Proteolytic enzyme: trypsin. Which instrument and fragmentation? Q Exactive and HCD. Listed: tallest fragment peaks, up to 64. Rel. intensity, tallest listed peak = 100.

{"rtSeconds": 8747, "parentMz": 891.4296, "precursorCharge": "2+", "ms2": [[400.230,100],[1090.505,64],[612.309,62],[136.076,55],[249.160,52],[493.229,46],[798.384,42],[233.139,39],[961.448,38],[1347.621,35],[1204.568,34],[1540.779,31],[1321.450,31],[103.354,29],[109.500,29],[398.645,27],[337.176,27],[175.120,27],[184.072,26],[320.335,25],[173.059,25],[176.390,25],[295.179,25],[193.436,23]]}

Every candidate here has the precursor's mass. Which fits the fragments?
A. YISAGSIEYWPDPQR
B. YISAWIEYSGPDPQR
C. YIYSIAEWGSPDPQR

Answer A: YISAGSIEYWPDPQR. b and y ion matches: 7 for A, 4 for B and 3 for C.

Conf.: 99%
Labelled peaks: 400.23 [y3]; 1090.51 [y8]; 612.31 [y5]; 136.08 [Y immonium]; 249.16 [a2]; 493.23 [internal SIEY]; 798.38 [y6]; 961.45 [y7]; 1347.62 [y11]; 175.12 [y1]